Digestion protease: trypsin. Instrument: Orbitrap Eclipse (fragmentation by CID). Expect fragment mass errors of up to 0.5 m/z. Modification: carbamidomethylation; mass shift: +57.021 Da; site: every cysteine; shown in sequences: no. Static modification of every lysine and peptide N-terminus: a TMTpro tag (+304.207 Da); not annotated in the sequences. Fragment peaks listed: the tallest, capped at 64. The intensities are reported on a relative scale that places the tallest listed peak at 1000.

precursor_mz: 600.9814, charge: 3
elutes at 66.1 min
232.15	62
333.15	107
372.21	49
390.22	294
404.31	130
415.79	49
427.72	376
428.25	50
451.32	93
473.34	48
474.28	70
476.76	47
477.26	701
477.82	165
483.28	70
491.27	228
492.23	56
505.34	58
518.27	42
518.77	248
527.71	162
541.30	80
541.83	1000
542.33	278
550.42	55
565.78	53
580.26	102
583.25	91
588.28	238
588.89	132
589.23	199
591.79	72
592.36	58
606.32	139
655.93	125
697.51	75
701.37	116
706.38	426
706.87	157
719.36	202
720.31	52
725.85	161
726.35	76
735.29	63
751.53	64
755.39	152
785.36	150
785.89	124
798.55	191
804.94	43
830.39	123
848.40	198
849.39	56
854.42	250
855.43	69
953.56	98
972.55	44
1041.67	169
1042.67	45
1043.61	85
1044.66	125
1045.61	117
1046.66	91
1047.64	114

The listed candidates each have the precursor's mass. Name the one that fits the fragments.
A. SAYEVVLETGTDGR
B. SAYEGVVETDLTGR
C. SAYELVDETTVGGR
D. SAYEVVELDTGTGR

The answer is D.

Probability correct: 0.99
Matched peaks:
232.15,y2 +GR
333.15,y3 +T
390.22,y4 +G
491.27,y5 +T
606.32,y6 +D
719.36,y7 +L
848.40,y8 +E
755.39,b4
854.42,b5 +V
427.72,b5^2
953.56,b6 +V
477.26,b6^2
541.83,b7^2 +E
655.93,b9^2 +LD
706.38,b10^2 +T
785.36,b12^2 +GT
372.21,y4-H2O
473.34,y5-H2O
701.37,y7-H2O
830.39,y8-H2O
415.79,y8-H2O^2
697.51,b10-H2O^2
725.85,b11-H2O^2
804.94,b13-H2O^2
588.28,y11^2 or y6-H2O
492.23,y5 isotope
720.31,y7 isotope
849.39,y8 isotope
855.43,b5 isotope